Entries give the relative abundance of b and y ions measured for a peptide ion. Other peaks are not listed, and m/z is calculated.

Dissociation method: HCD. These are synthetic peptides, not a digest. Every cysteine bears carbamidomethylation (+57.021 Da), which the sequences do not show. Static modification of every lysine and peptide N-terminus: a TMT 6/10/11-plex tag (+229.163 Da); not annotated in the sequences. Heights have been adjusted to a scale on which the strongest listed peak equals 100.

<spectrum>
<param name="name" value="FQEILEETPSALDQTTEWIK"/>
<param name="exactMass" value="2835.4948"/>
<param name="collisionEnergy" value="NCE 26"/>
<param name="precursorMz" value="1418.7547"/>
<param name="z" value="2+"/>
<MZ>376.276 489.360 634.340 675.439 747.424 860.508 989.551 1118.593 1134.636 1219.641 1617.869</MZ>
<I>100.00 33.33 33.33 50.00 50.00 50.00 50.00 66.65 50.00 100.00 33.33</I>
<assignment>"y_1" "y_2" "b_3" "y_3" "b_4" "b_5" "b_6" "b_7" "y_7" "b_8" "y_12"</assignment>
</spectrum>

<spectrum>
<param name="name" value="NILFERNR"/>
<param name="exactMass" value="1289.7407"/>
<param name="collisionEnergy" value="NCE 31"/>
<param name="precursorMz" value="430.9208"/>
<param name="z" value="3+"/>
<MZ>175.119 223.135 287.656 289.162 344.213 361.191 417.733 445.263 457.297 474.275 501.800 558.822 570.381 574.306 717.450 721.374 834.458 846.492</MZ>
<I>21.00 26.00 4.00 8.00 37.99 5.00 6.00 3.00 100.00 8.00 11.00 21.00 37.01 4.00 8.00 6.00 2.00 10.00</I>
<assignment>"y_1" "y_3^2" "y_4^2" "y_2" "b_1" "y_5^2" "y_6^2" "y_3" "b_2" "y_7^2" "b_6^2" "b_7^2" "b_3" "y_4" "b_4" "y_5" "y_6" "b_5"</assignment>
</spectrum>

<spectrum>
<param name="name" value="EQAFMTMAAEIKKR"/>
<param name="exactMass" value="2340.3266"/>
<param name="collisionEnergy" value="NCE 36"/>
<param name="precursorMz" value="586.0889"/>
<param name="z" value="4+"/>
<MZ>175.119 334.911 359.213 425.283 468.964 487.271 501.863 502.646 546.326 558.308 566.384 601.903 637.421 702.942 705.377 753.466 818.986 892.520</MZ>
<I>42.85 7.14 7.14 7.14 14.28 35.72 14.28 28.56 21.42 100.00 14.28 42.85 71.44 64.31 78.56 78.56 35.72 21.42</I>
<assignment>"y_1" "y_4^3" "b_1" "y_7^3" "y_8^3" "b_2" "y_4^2" "y_9^3" "y_10^3" "b_3" "y_5^2" "y_6^2" "y_7^2" "y_8^2" "b_4" "y_9^2" "y_10^2" "y_11^2"</assignment>
</spectrum>

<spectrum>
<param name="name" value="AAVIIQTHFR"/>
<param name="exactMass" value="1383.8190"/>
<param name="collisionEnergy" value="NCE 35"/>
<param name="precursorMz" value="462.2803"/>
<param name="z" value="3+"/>
<MZ>175.119 230.127 280.651 301.207 322.187 344.680 372.244 401.222 459.246 471.313 560.294 584.397 688.353 697.481 801.437 825.540 914.521</MZ>
<I>10.00 6.00 4.00 3.00 10.00 2.00 27.00 4.00 15.00 100.00 34.01 75.98 35.01 11.00 14.00 2.00 1.00</I>
<assignment>"y_1" "y_3^2" "y_4^2" "b_1" "y_2" "y_5^2" "b_2" "y_6^2" "y_3" "b_3" "y_4" "b_4" "y_5" "b_5" "y_6" "b_6" "y_7"</assignment>
</spectrum>

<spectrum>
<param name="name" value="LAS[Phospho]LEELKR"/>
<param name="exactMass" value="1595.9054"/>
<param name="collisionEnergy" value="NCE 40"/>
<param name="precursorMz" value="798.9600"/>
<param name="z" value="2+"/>
<MZ>175.119 343.254 387.755 414.291 508.819 532.377 645.461 774.503 903.546 1016.630</MZ>
<I>62.01 100.00 7.00 45.00 5.00 10.00 26.00 20.00 10.00 14.00</I>
<assignment>"y_1" "b_1" "y_4^2" "b_2" "y_6^2" "y_2" "y_3" "y_4" "y_5" "y_6"</assignment>
</spectrum>

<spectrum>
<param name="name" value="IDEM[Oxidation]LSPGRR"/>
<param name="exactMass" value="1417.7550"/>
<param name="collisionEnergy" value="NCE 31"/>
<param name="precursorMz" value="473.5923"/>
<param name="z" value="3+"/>
<MZ>166.114 175.119 243.151 286.667 343.209 343.254 388.242 416.727 458.281 481.248 485.294 538.761 572.326 587.324 622.829 685.410 734.359 847.443 934.475</MZ>
<I>2.00 58.98 56.98 29.00 14.00 10.00 6.00 16.00 87.99 30.00 93.99 3.00 30.00 100.00 16.00 4.00 60.99 10.00 7.00</I>
<assignment>"y_2^2" "y_1" "y_4^2" "y_5^2" "y_6^2" "b_1" "y_3" "y_7^2" "b_2" "y_8^2" "y_4" "y_9^2" "y_5" "b_3" "b_9^2" "y_6" "b_4" "b_5" "b_6"</assignment>
</spectrum>

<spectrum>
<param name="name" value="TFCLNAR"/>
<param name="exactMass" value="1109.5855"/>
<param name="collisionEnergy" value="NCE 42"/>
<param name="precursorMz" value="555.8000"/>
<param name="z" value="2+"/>
<MZ>175.119 246.156 331.218 360.199 473.283 478.286 633.314 638.317 751.401 780.382 865.444</MZ>
<I>100.00 11.00 31.01 8.00 11.00 38.99 11.00 58.98 18.99 15.00 20.00</I>
<assignment>"y_1" "y_2" "b_1" "y_3" "y_4" "b_2" "y_5" "b_3" "b_4" "y_6" "b_5"</assignment>
</spectrum>

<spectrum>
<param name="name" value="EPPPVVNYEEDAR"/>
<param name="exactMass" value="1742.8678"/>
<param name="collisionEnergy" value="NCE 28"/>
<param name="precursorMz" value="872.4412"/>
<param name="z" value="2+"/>
<MZ>175.119 246.156 359.213 361.183 456.266 490.226 596.286 644.812 693.338 749.440 782.332 848.508 896.374 995.443 1191.564 1288.617 1385.670 1498.726</MZ>
<I>4.00 41.99 100.00 3.00 10.00 3.00 4.00 18.01 62.01 2.00 1.00 2.00 2.00 2.00 5.00 4.00 31.01 4.00</I>
<assignment>"y_1" "y_2" "b_1" "y_3" "b_2" "y_4" "y_10^2" "y_11^2" "y_12^2" "b_5" "y_6" "b_6" "y_7" "y_8" "y_10" "y_11" "y_12" "b_11"</assignment>
</spectrum>